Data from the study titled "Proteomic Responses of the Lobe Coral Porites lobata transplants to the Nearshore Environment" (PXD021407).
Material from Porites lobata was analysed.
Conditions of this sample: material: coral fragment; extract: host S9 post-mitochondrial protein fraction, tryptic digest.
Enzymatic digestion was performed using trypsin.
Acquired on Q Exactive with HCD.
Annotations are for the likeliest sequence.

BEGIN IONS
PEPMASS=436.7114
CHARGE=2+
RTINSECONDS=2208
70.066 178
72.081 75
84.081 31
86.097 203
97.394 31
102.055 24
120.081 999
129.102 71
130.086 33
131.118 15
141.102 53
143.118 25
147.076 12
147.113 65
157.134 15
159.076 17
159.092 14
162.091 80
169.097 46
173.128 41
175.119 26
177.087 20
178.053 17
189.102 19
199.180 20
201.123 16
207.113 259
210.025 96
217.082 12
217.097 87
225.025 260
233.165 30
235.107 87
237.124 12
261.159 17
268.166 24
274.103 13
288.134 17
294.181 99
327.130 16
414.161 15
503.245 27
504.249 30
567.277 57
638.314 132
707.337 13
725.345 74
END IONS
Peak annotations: 147.113: y1; 294.181: y2; 567.277: y5; 638.314: y6; 725.345: y7; 235.107: b2; 129.102: y1-H2O; 130.086: y1-NH3; 707.337: y7-H2O; 217.097: b2-H2O; 288.134: b3-H2O; 207.113: a2; 159.076: SA internal; 217.082: SE internal; 274.103: GSE internal; 84.081: imm(K-NH3); 102.055: imm(E); 120.081: imm(F)
Assignment: FSAGSEFK
Conf.: 0.99
Modified residues: none
Chemical formula: C40H57N9O13
Monoisotopic mass: 871.4076 Da
Precursor mass error: +0.8 ppm
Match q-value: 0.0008
Measured neutral mass: 871.408 Da